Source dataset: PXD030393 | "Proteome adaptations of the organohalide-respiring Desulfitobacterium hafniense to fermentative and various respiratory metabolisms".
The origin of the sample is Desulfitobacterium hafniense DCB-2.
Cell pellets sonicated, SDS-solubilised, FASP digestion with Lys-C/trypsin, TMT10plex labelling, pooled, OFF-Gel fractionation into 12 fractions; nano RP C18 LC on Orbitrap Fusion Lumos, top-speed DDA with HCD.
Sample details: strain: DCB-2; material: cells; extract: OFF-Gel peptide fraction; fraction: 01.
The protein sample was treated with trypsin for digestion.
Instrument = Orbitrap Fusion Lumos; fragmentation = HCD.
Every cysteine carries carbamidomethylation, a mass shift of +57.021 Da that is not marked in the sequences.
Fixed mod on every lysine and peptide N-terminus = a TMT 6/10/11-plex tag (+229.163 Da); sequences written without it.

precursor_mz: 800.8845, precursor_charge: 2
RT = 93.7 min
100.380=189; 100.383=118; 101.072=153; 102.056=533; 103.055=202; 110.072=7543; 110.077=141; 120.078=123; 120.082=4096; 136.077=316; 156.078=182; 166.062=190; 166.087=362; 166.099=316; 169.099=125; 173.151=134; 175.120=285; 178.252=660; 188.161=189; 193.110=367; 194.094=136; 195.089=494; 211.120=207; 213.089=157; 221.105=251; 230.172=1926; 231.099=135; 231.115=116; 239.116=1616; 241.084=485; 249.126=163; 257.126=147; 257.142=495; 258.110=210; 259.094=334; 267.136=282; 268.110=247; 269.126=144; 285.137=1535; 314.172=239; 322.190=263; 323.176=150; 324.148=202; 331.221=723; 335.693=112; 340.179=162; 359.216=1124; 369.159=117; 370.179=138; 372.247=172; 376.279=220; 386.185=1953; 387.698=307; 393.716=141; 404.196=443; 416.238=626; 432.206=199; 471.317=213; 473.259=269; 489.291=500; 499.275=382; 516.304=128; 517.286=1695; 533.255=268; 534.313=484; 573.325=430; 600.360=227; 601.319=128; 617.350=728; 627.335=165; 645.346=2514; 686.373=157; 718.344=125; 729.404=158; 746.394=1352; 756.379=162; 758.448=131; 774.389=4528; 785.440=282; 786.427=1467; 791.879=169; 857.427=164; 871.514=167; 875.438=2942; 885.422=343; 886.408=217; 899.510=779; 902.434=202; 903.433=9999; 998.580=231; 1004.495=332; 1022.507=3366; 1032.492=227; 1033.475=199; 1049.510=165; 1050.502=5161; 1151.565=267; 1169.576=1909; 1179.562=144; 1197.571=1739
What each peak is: 166.087 is y1+ | 267.136 is y2+ | 404.196 is y3+ | 359.216 is b1+ | 416.238 is b2+ | 517.286 is b3+ | 645.346 is b4+ | 774.389 is b5+ | 903.433 is b6+ | 1050.502 is b7+ | 1197.571 is b8+ | 718.344 is b10++ | 249.126 is y2-H2O+ | 386.185 is y3-H2O+ | 533.255 is y4-H2O+ | 499.275 is b3-H2O+ | 627.335 is b4-H2O+ | 756.379 is b5-H2O+ | 885.422 is b6-H2O+ | 886.408 is b6-NH3+ | 1032.492 is b7-H2O+ | 1033.475 is b7-NH3+ | 1179.562 is b8-H2O+ | 331.221 is a1+ | 489.291 is a3+ | 617.350 is a4+ | 746.394 is a5+ | 875.438 is a6+ | 1022.507 is a7+ | 1169.576 is a8+ | 791.879 is parent-H2O++ | 211.120 is internal-HT-CO | 221.105 is internal-HT-H2O | 231.099 is internal-EE-CO | 239.116 is internal-HT | 241.084 is internal-EE-H2O | 257.142 is internal-FH-CO | 258.110 is internal-QE | 259.094 is internal-EE | 285.137 is internal-FH | 432.206 is internal-FFH | 101.072 is Q immonium | 102.056 is E immonium | 110.072 is H immonium | 120.082 is F immonium | 230.172 is whole tag
Best candidate: EGTQEEFFHTF [confident, 99%]
Modified residues: only the fixed ones
Chemical formula: C71[13C]4H102N15[15N]O23
Calculated monoisotopic mass: 1599.7408 Da
Share of listed intensity explained: 83%
Cleavages seen: 10 of 10
Source protein: Chromosomal replication initiator protein DnaA (dnaA, B8FXW6)
Residues: 224-234
Neutral mass: 1599.754 Da
Specificity: one end was not made by the enzyme
Order taken from the database: none